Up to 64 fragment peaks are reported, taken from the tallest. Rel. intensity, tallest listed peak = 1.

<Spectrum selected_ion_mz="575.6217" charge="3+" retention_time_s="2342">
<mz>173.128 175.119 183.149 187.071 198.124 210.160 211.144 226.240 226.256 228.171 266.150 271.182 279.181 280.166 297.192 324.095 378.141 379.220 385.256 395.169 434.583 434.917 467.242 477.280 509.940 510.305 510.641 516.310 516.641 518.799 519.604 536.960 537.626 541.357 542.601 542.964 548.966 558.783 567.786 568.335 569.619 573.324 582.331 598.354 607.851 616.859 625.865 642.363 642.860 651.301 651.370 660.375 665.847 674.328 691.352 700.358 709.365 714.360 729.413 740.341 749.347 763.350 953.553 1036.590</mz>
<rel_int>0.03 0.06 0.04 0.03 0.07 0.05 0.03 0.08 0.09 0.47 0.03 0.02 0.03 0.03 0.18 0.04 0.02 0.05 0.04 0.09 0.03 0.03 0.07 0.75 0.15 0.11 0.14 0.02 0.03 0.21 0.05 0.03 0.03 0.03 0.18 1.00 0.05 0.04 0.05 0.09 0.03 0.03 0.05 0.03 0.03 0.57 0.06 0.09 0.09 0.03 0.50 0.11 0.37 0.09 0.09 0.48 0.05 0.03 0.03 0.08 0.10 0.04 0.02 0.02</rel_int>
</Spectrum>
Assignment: VKS(+79.97)PVT(+79.97)PVSERPIR (99%)
Mods: phosphorylation on S3 and phosphorylation on T6
Bond coverage: 9 of 13
Observed mass: 1723.843 Da
Explained peaks: 175.119 y1 | 210.160 b2-18 | 211.144 b2-17 | 228.171 b2 | 271.182 y4^2+ | 297.192 b3-98 | 378.141 b3-17 | 379.220 y6^2+ | 385.256 y3 | 395.169 b3 | 477.280 y8^2+ | 518.799 y9-98^2+ | 541.357 y4 | 542.601 y13^3+ | 542.964 prec-98^3+ | 558.783 y9-18^2+ | 567.786 y9^2+ | 568.335 y10-98^2+ | 569.619 prec-18^3+ | 616.859 y11-98^2+ | 665.847 y11^2+ | 674.328 b6-98 | 700.358 y12-98^2+ | 740.341 y12-18^2+ | 749.347 y12^2+ | 953.553 y8 | 1036.590 y9-98

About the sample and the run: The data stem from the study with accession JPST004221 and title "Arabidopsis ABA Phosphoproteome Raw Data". The sample material stems from Arabidopsis thaliana. The protease used was trypsin. The mass spectrometer used was Q Exactive, with HCD as the fragmentation method.